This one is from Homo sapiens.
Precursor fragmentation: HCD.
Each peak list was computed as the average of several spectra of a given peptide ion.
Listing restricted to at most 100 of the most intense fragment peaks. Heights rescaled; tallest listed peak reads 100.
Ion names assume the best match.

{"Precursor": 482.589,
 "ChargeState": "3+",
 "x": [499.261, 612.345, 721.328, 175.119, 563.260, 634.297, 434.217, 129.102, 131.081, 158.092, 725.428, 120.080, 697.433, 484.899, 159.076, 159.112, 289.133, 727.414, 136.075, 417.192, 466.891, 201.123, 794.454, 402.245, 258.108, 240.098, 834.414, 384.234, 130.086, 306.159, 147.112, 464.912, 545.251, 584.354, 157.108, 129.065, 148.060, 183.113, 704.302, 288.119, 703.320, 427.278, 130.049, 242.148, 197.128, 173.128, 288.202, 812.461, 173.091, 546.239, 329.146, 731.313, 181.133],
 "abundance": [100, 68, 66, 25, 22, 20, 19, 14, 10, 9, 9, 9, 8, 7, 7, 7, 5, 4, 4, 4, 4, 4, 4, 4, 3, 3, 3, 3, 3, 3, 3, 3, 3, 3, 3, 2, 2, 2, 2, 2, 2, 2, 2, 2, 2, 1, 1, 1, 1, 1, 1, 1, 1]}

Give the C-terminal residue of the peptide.
Arginine, i.e. R.

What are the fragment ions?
{"175.119": "y1", "306.159": "y2", "434.217": "y3", "563.260": "y4", "634.297": "y5", "721.328": "y6", "834.414": "y7", "384.234": "b3", "499.261": "b4", "612.345": "b5", "725.428": "b6", "812.461": "b7", "157.108": "y1-H2O", "158.092": "y1-NH3", "289.133": "y2-NH3", "417.192": "y3-NH3", "545.251": "y4-H2O", "546.239": "y4-NH3", "703.320": "y6-H2O", "704.302": "y6-NH3", "794.454": "b7-H2O", "584.354": "a5", "697.433": "a6", "131.081": "internal SA-CO", "159.076": "internal SA", "173.128": "internal LS-CO", "183.113": "internal LS-H2O", "201.123": "internal LS", "240.098": "internal EQ-H2O", "258.108": "internal EQ", "288.119": "internal SAE", "329.146": "internal AEQ"}

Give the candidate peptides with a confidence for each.
#1 RQVDLLSAEQMR [99%]

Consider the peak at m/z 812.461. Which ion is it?
m/z 812.461: b7, the first 7 residues (RQVDLLS), charge 1+.

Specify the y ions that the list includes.
y1, y2, y3, y4, y5, y6 and y7.

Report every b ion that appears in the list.
b3, b4, b5, b6 and b7.